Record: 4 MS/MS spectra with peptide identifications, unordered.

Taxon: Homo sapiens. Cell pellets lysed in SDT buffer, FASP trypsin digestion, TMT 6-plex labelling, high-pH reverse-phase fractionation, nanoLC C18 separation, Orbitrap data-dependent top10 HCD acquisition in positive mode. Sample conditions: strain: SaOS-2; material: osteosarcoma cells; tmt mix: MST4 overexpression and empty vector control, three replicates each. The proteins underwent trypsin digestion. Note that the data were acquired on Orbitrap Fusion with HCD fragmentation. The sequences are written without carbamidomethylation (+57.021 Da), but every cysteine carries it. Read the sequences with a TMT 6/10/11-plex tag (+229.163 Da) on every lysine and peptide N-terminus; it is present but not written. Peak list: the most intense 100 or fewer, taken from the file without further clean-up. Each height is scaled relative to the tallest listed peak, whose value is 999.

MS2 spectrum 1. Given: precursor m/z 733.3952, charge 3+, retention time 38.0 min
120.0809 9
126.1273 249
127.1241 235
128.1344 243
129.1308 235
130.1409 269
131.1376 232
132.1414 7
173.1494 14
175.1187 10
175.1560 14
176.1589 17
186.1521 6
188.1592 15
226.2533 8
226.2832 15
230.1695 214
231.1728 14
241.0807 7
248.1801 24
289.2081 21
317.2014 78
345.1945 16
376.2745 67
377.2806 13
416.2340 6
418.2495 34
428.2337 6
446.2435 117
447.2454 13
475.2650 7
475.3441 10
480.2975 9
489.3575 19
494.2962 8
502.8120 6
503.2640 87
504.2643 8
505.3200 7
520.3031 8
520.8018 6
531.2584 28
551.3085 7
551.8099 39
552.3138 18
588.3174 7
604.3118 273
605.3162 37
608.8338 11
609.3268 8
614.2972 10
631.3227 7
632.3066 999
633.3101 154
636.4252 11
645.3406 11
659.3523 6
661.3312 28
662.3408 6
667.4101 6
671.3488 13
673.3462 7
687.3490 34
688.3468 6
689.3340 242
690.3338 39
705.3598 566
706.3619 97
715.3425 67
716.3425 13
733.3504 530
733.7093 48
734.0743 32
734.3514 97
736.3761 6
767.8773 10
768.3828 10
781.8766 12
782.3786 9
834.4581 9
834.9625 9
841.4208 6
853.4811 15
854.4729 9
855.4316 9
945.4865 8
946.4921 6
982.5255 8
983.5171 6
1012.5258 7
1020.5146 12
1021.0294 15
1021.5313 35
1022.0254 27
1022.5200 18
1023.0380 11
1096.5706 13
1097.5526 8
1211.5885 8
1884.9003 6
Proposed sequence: DADKVN[Deamidated]NEGCFIK [0.85]
Mods: deamidation on N6 | Residues whose order the peaks leave open: K4-V5, G9-C10
Assigned peaks: 120.0809: imm F, 126.1273: reporter, 127.1241: reporter, 128.1344: reporter, 129.1308: reporter, 130.1409: reporter, 131.1376: reporter, 132.1414: reporter isotope, 230.1695: cleaved tag, 231.1728: cleaved tag isotope, 317.2014: a1+, 345.1945: b1+, 376.2745: y1+, 377.2806: y1+ isotope, 416.2340: b2+, 489.3575: y2+, 494.2962: b5++, 503.2640: a3+, 504.2643: a3+ isotope, 531.2584: b3+, 551.8099: b6++, 552.3138: b6++ isotope, 608.8338: b7++, 636.4252: y3+, 673.3462: b8++, 781.8766: b10++, 782.3786: b10++ isotope, 834.4581: y10++, 834.9625: y10++ isotope, 853.4811: y5+, 982.5255: y6+, 1096.5706: y7+, 1211.5885: y8+

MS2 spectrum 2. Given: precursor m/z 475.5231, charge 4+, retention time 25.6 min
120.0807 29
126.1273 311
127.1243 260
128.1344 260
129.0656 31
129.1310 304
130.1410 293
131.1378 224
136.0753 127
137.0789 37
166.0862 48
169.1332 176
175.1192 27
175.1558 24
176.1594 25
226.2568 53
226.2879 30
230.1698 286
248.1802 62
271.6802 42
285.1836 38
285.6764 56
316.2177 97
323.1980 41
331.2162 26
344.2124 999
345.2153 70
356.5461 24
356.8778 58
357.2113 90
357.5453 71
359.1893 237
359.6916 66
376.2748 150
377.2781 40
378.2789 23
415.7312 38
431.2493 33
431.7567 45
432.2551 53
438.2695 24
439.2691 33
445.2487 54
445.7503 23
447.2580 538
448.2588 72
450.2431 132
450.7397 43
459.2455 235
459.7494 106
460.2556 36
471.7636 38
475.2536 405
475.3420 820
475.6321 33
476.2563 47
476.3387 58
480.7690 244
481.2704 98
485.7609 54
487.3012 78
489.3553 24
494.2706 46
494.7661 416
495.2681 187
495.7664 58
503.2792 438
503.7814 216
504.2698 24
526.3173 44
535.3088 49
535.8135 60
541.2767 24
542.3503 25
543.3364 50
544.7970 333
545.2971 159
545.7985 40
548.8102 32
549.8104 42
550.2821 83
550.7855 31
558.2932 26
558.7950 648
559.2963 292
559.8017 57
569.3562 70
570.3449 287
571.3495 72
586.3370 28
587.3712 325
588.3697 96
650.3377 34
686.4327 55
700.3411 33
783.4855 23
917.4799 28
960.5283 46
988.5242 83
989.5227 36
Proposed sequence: SREDLSAQPVQT[Dehydrated]K [0.90]
Mods: dehydration on T12 | Residues whose order the peaks leave open: S1-D4, Q11-T12
Assigned peaks: 126.1273: reporter, 127.1243: reporter, 128.1344: reporter, 129.1310: reporter, 130.1410: reporter, 131.1378: reporter, 230.1698: cleaved tag, 285.1836: y3-H2O++, 285.6764: y3-NH3++, 359.1893: b4++, 359.6916: b4++ isotope, 376.2748: y1+, 377.2781: y1+ isotope, 415.7312: b5++, 450.2431: b6-H2O++, 459.2455: b6++, 459.7494: b6++ isotope, 460.2556: b6++ 2nd isotope, 485.7609: b7-H2O++, 494.7661: b7++, 495.2681: b7++ isotope, 495.7664: b7++ 2nd isotope, 535.3088: y8++, 535.8135: y8++ isotope, 550.2821: b8-NH3++, 550.7855: b8-NH3++ isotope, 558.7950: b8++, 559.2963: b8++ isotope, 559.8017: b8++ 2nd isotope, 569.3562: y3-H2O+, 570.3449: y3-NH3+, 571.3495: y3-NH3+ isotope, 587.3712: y3+, 588.3697: y3+ isotope, 686.4327: y4+, 700.3411: b4-NH3+, 783.4855: y5+, 917.4799: b6+, 960.5283: a7+, 988.5242: b7+, 989.5227: b7+ isotope

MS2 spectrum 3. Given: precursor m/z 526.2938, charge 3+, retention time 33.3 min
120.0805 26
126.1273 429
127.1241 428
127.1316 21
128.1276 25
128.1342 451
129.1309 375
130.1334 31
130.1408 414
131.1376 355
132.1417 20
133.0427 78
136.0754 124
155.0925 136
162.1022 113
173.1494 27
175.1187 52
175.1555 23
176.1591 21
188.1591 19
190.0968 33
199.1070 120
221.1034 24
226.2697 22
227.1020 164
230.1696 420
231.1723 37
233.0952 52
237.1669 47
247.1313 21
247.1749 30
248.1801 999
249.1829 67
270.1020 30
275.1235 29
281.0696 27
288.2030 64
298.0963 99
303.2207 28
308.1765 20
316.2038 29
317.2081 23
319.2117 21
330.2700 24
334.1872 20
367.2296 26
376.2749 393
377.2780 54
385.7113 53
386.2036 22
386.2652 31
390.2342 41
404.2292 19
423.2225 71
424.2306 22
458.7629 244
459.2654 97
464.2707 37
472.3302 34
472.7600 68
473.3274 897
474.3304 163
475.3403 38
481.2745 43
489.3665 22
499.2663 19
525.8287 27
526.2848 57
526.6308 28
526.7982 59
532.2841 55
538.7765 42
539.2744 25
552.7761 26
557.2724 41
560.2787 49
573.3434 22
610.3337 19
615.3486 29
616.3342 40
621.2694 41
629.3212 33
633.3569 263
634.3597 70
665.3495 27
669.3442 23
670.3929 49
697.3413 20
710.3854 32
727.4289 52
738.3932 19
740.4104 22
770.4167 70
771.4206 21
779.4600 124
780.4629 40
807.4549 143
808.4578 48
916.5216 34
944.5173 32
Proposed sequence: PEITHHCPK [0.95]
Mods: only the fixed ones | Residues whose order the peaks leave open: P1-T4
Assigned peaks: 126.1273: reporter, 127.1241: reporter, 127.1316: reporter, 128.1276: reporter, 128.1342: reporter, 129.1309: reporter, 130.1334: reporter, 130.1408: reporter, 131.1376: reporter, 132.1417: reporter isotope, 133.0427: imm C(cam), 230.1696: cleaved tag, 231.1723: cleaved tag isotope, 237.1669: y2++, 376.2749: y1+, 377.2780: y1+ isotope, 385.7113: y4++, 404.2292: b5++, 472.7600: b6++, 473.3274: y2+, 474.3304: y2+ isotope, 552.7761: b7++, 615.3486: y3-H2O+, 616.3342: y3-NH3+, 633.3569: y3+, 634.3597: y3+ isotope, 670.3929: b4+, 770.4167: y4+, 771.4206: y4+ isotope, 779.4600: a5+, 780.4629: a5+ isotope, 807.4549: b5+, 808.4578: b5+ isotope, 916.5216: a6+, 944.5173: b6+

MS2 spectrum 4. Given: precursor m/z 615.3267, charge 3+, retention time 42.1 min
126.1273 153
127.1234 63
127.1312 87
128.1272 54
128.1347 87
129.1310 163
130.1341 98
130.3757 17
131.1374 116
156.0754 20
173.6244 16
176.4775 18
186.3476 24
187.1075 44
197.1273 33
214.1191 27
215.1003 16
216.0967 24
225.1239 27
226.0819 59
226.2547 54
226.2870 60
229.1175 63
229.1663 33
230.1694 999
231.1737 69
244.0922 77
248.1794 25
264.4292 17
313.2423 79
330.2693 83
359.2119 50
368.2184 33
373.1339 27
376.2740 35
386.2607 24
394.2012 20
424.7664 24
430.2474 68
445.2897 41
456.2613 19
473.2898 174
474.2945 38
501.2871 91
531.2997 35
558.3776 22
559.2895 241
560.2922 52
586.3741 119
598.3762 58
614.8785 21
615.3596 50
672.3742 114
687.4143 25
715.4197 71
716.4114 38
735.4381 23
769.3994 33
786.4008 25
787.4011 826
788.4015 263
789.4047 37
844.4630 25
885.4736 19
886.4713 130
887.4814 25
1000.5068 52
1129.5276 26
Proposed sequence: EAELDVNEELD[Dehydrated]K [0.90]
Mods: dehydration on D11 | Residues whose order the peaks leave open: none
Assigned peaks: 126.1273: reporter, 127.1234: reporter, 127.1312: reporter, 128.1272: reporter, 128.1347: reporter, 129.1310: reporter, 130.1341: reporter, 131.1374: reporter, 187.1075: int. DV-CO, 214.1191: int. VN, 215.1003: int. DV, 216.0967: int. NE-CO, 226.0819: int. NE-H2O, 229.1175: int. LD, 230.1694: cleaved tag, 231.1737: cleaved tag isotope, 244.0922: int. NE, 359.2119: b1+, 373.1339: int. NEE, 376.2740: y1+, 430.2474: b2+, 456.2613: y2-NH3+, 473.2898: y2+, 474.2945: y2+ isotope, 531.2997: a3+, 559.2895: b3+, 560.2922: b3+ isotope, 586.3741: y3+, 672.3742: b4+, 715.4197: y4+, 787.4011: b5+, 788.4015: b5+ isotope, 789.4047: b5+ 2nd isotope, 844.4630: y5+, 886.4713: b6+, 887.4814: b6+ isotope, 1000.5068: b7+